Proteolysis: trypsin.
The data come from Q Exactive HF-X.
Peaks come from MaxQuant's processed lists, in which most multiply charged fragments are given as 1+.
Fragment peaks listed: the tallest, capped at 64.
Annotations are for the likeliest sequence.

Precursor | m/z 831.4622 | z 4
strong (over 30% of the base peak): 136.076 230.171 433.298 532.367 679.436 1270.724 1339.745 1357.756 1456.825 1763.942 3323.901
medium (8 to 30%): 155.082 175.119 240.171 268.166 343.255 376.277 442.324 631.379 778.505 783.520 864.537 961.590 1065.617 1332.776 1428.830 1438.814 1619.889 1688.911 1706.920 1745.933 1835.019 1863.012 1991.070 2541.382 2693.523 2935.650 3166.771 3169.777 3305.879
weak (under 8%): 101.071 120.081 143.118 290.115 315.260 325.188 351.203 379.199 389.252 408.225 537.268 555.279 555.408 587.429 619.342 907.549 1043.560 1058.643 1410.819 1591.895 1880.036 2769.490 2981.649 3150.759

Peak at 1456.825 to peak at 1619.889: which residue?
With a residue mass of 163.063, tyrosine (Y) matches the gap of 163.064.

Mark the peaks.
| m/z | ion |
|---|---|
| 376.277 | y1 |
| 433.298 | y2 |
| 532.367 | y3 |
| 679.436 | y4 |
| 778.505 | y5 |
| 907.549 | y6 |
| 1065.617 | y8 |
| 1332.776 | y11 |
| 587.429 | b1 |
| 864.537 | b4 |
| 961.590 | b5 |
| 1058.643 | b6 |
| 1270.724 | b8 |
| 1357.756 | b9 |
| 1456.825 | b10 |
| 1619.889 | b11 |
| 1706.920 | b12 |
| 1763.942 | b13 |
| 1863.012 | b14 |
| 1991.070 | b15 |
| 1339.745 | b9-H2O |
| 1438.814 | b10-H2O |
| 1688.911 | b12-H2O |
| 1745.933 | b13-H2O |
| 1428.830 | a10 |
| 1591.895 | a11 |
| 1835.019 | a14 |
| 155.082 | int. GP |
| 268.166 | int. PGI |
| 325.188 | int. VQP |
| 555.279 | int. PGIGTE |
| 101.071 | Imm-Q |
| 120.081 | Imm-F |
| 136.076 | Imm-Y |
| 230.171 | cleaved tag |

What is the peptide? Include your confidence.
(tmt)-K(tmt)YGGPPPDSVYSGVQPGIGTEVFVGK(tmt), near certain, 99%